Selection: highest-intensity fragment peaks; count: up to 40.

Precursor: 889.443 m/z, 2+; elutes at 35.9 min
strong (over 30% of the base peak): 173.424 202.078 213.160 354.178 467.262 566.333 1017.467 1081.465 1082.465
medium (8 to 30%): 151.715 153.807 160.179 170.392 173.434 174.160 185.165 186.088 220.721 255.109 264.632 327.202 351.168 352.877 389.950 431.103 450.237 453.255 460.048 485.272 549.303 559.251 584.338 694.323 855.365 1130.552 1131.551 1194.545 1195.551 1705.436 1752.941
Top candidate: VLNASVIPEGQFM(ox)DNK
Match confidence: 90%
Not ruled out: none close
PTMs: oxidation on M13
Formula: C77H124N20O26S
Calculated mass: 1776.8716 Da
Intensity explained: 58%
Cleavages seen: 6 of 15
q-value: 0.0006
Precursor neutral mass: 1776.871 Da
What each peak is: a2 = 185.165, b2 = 213.160, b3 = 327.202, b5-H2O = 467.262, b5 = 485.272, int PEGQF = 559.251, b6-H2O = 566.333, b6 = 584.338, y7 = 855.365, y9-CH4SO = 1017.467, y9 = 1081.465, y9 iso1 = 1082.465, y10-CH4SO = 1130.552, y10-CH4SO iso1 = 1131.551, y10 = 1194.545, y10 iso1 = 1195.551

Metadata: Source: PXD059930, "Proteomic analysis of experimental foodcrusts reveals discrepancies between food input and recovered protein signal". The digestion used trypsin. Spectra were recorded on Orbitrap Fusion using HCD fragmentation.